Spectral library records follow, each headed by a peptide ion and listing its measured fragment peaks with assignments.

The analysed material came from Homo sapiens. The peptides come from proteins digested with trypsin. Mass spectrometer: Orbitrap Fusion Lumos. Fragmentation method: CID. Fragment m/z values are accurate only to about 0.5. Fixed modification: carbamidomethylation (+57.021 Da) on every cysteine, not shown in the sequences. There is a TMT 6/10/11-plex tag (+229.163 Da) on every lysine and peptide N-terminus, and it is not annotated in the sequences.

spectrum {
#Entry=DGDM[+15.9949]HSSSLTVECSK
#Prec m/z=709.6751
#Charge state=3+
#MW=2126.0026
(376.42 14) "y1"
(377.23 5)
(387.25 5)
(401.28 7)
(425.72 25)
(444.71 5)
(445.36 7) "y2-H2O"
(463.36 23) "y2"
(464.37 8) "y2 iso1"
(488.51 8) "b7++"
(499.30 4) "b3-H2O"
(514.13 9)
(517.25 21) "b3"
(518.18 7) "b3 iso1"
(523.07 15)
(532.13 18)
(544.73 7)
(547.57 4)
(559.67 5)
(560.90 4)
(565.26 5)
(574.10 6)
(577.37 9)
(579.61 49)
(582.96 12)
(588.83 11)
(598.38 6)
(606.50 4)
(616.96 13)
(618.24 5)
(620.56 9) "y9++"
(621.32 7)
(623.42 41) "y3"
(624.40 28)
(625.42 4)
(630.09 100) "b10-H2O++"
(631.16 21)
(637.87 12)
(639.09 42) "b10++"
(647.99 5)
(649.77 4)
(656.68 4)
(660.33 8)
(661.22 8)
(664.33 15) "b4"
(665.13 9)
(669.69 5)
(673.58 4)
(674.21 4)
(675.05 4)
(676.97 7)
(678.19 28)
(679.26 21)
(679.87 58)
(682.70 22)
(685.07 7)
(686.62 9)
(688.71 75) "b11++"
(689.80 9)
(692.06 16)
(694.01 8)
(695.06 9)
(698.17 36)
(699.24 5)
(701.20 25)
(721.23 8)
(726.40 19)
(734.49 7)
(744.45 5)
(752.56 99) "y4"
(753.43 90)
(774.51 5)
(797.43 10)
(801.36 9) "b5"
(802.34 7)
(806.30 19)
(812.49 4)
(819.19 5)
(822.39 5)
(824.30 6)
(826.71 4)
(830.47 6)
(832.60 5)
(833.39 23)
(845.38 5)
(851.49 31) "y5"
(852.51 17) "y5 iso1"
(867.87 6)
(873.68 4)
(876.84 14)
(888.41 8) "b6"
(893.75 12)
(894.68 5)
(931.25 5)
(946.45 4)
(952.51 26) "y6"
(953.52 19) "y6 iso1"
(996.98 4)
(1066.59 4)
(1153.77 5)
}
Confidence: 99%